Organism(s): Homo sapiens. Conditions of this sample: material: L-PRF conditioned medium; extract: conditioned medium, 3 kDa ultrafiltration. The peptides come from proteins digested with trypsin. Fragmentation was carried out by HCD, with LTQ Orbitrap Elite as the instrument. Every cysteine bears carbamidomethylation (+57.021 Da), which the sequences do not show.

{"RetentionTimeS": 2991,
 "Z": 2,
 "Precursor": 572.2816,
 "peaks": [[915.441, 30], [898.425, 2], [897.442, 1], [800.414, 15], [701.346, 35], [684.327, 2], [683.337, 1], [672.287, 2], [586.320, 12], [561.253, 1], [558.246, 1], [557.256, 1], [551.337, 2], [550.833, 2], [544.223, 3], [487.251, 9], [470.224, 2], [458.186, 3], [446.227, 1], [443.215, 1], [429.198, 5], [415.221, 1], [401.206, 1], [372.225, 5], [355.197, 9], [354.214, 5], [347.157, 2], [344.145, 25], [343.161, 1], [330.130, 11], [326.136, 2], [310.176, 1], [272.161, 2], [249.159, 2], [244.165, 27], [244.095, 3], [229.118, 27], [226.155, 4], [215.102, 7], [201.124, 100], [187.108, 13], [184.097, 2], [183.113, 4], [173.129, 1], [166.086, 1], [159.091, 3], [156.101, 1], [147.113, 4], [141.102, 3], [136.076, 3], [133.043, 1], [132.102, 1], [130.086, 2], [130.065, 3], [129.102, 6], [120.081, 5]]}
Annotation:
147.113: y1 +K
244.165: y2 +P
372.225: y3 +Q
487.251: y4 +D
586.320: y5 +V
701.346: y6 +D
800.414: y7 +V
915.441: y8 +D
229.118: b2 +DL
344.145: b3 +D
443.215: b4 +V
558.246: b5 +D
129.102: y1-H2O
130.086: y1-NH3
226.155: y2-H2O
354.214: y3-H2O
355.197: y3-NH3
470.224: y4-NH3
683.337: y6-H2O
326.136: b3-H2O
201.124: a2
415.221: a4
187.108: internal DV-CO
215.102: internal DV
244.095: internal DQ
330.130: internal DVD
343.161: internal VDQ
429.198: internal DVDV
458.186: internal DVDQ
Sequences that fit:
  DLDVDVDQPK (99%)
Modifications: none | Elemental formula: C48H78N12O20 | Theoretical neutral mass: 1142.5455 Da | Error: +2.7 ppm | Explained intensity: 87% | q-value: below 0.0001 | Species: Homo sapiens | Observed mass: 1142.549 Da | Stretches of unproven order: D1-L2